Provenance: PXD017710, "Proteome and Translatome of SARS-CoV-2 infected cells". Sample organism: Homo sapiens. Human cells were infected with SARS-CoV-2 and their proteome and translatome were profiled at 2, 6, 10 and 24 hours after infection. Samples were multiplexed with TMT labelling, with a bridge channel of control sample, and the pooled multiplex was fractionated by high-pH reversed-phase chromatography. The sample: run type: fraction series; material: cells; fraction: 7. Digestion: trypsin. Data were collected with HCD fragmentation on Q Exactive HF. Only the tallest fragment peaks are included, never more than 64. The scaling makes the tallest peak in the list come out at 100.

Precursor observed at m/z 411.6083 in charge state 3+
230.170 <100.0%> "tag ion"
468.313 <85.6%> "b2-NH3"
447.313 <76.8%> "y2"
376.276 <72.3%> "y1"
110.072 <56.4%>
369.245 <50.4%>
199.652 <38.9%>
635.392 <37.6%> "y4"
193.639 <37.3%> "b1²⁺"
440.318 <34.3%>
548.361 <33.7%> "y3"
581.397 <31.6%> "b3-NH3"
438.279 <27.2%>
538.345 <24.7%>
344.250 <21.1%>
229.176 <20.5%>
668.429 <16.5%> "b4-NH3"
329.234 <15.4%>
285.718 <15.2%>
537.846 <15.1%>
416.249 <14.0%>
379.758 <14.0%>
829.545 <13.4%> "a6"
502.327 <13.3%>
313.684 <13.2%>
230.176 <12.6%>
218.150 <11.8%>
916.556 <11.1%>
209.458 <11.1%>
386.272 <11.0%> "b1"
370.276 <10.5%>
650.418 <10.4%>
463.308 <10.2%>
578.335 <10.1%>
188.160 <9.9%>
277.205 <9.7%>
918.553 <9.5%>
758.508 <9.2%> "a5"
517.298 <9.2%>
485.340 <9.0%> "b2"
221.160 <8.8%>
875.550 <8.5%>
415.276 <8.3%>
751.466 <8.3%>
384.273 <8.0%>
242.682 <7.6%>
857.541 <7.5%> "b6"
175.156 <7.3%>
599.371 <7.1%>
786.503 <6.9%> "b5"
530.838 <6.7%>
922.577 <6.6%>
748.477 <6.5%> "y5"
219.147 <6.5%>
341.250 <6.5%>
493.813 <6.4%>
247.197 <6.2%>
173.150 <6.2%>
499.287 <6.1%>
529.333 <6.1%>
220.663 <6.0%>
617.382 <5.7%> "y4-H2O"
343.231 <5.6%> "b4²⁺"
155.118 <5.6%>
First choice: (+229.16)-RVISTAK(+229.16) (firm)
Modifications: a TMT 6/10/11-plex tag on the N-terminus and a TMT 6/10/11-plex tag on K7 | Intensity explained: 47% | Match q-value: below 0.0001 | Protein match: 2-iminobutanoate/2-iminopropanoate deaminase (RIDA, P52758) | Position in protein: 7-13 | Taxon: Homo sapiens | Neutral mass: 1231.803 Da | Order taken from the database: none